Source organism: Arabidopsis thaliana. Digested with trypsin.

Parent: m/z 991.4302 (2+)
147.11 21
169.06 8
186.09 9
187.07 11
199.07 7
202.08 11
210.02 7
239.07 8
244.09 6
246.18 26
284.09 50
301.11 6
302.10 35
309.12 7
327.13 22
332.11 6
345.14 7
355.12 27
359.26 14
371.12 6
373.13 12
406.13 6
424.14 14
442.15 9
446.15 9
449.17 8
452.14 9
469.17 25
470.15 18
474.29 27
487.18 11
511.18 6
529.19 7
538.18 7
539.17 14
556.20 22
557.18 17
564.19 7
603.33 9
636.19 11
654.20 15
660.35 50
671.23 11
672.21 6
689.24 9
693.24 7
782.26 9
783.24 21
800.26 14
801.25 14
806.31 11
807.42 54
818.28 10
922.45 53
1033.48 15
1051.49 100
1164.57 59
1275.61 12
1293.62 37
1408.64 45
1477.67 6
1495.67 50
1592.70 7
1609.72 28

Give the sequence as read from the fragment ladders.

Given a precursor m/z of 991.4302 and a charge of 2+, the neutral mass equals 1980.846 Da.

y ladder from the C-terminus, baseline water + proton = 19.018:
y1 147.11: +128.09 = K
y2 246.18: +99.07 = V
y3 359.26: +113.08 = L/I
y4 474.29: +115.03 = D
y5 603.33: +129.04 = E
y6 660.35: +57.02 = G
y7 807.42: +147.07 = F
y8 922.45: +115.03 = D
y9 1051.49: +129.04 = E
y10 1164.57: +113.08 = L/I
y11 1293.62: +129.05 = E
y12 1408.64: +115.02 = D
y13 1495.67: +87.03 = S
y14 1609.72: +114.05 = N
MH+ minus the last y ion: 372.13 = a gap of unknown composition

Reading the b ions from the N-terminus, with a proton (1.007) as the start:
b? 187.07: +186.06 = possibly W, or A + D, or E + G
b? 302.10: +115.03 = a mass that would fit D
b? 373.13: +71.03 = A
b? 487.18: +114.05 = N
b? 689.24: +202.06 = possibly A + M, or D + S
b? 818.28: +129.04 = E

The steps fix <186.06><115.03>ANSDELEDFGEDLVK, where a mass stands for residues that they leave open. Each L may be isoleucine.

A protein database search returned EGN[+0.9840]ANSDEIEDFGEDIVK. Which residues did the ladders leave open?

186.06 Da is EG, whose residues add up to 186.064.
115.03 Da is N[+0.9840], whose residues add up to 115.027.
Its calculated mass is 1980.844 Da, and the precursor gives 1980.846.

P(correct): 99%
Fragment matches:
- 1051.49: y(9)
- 1164.57: y(10)
- 807.42: y(7)
- 922.45: y(8)
- 284.09: b(3)-H2O
- 1495.67: y(13)
- 660.35: y(6)
- 1408.64: y(12)
- 1293.62: y(11)
- 302.10: b(3)
- 1609.72: y(14)
- 355.12: b(4)-H2O
- 474.29: y(4)
- 246.18: y(2)
- 469.17: b(5)-H2O
- 556.20: b(6)-H2O
- 147.11: y(1)
- 470.15: b(5)-NH3
- 557.18: b(6)-NH3
- 1033.48: y(9)-H2O
- 359.26: y(3)
- 801.25: b(8)-NH3
- 800.26: b(8)-H2O
- 373.13: b(4)
- 1275.61: y(11)-H2O
- 202.08: internal-NS
- 487.18: b(5)
- 671.23: b(7)-H2O
- 187.07: b(2)
- 818.28: b(8)
- 689.24: b(7)
- 603.33: y(5)
- 446.15: internal-NSDE
- 186.09: internal-AN
- 449.17: internal-EDFG
- 169.06: b(2)-H2O
- 1592.70: y(14)-NH3
- 345.14: a(4)
- 1477.67: y(13)-H2O
- 301.11: internal-N[+0.9840]AN
- 332.11: internal-SDE
- 672.21: b(7)-NH3
- 244.09: internal-GN[+0.9840]A